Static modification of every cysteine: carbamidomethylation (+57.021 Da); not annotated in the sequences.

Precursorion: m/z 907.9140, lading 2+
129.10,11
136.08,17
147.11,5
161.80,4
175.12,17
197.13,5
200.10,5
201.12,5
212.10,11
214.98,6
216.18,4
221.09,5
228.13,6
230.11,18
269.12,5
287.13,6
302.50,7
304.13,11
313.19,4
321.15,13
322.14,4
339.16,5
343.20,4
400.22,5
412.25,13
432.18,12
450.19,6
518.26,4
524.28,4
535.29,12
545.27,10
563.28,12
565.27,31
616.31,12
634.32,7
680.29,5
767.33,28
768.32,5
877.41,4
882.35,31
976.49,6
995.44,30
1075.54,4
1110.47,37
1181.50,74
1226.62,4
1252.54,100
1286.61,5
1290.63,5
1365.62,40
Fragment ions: 175.12 (y1 +R); 565.27 (y5); 680.29 (y6 +D); 767.33 (y7 +S); 882.35 (y8 +D); 995.44 (y9 +I); 1110.47 (y10 +D); 1181.50 (y11 +A); 1252.54 (y12 +A); 1365.62 (y13 +L); 221.09 (b2 +YG); 322.14 (b3 +T); 450.19 (b4 +Q); 563.28 (b5 +L); 634.32 (b6 +A); 287.13 (y2-NH3); 304.13 (b3-H2O); 432.18 (b4-H2O); 545.27 (b5-H2O); 616.31 (b6-H2O); 535.29 (a5); 212.10 (internal TQ-H2O); 230.11 (internal TQ); 313.19 (internal QLA); 343.20 (internal TQL); 400.22 (internal GTQL); 136.08 (immonium Y)
Shortlist:
1. YGTQLAADIDSDFGGER | 0.99
Calculated monoisotopic mass: 1813.8119 Da | Error: +0.9 ppm | Intensity explained: 80% | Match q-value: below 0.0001 | Protein: Annexin (100113566, A0A7M7IVV7) | Residues: 299-315 | Organism: Nasonia vitripennis | Precursor neutral mass: 1813.813 Da | Stretches of unproven order: Y1-G2, F13-E16

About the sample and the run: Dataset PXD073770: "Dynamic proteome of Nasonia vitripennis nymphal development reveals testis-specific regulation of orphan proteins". Source species: Nasonia vitripennis. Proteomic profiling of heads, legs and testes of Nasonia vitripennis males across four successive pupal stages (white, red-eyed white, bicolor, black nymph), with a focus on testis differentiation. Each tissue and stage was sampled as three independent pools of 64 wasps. Protein digestion was performed with trypsin. The mass spectrometer used for acquisition was Q Exactive HF.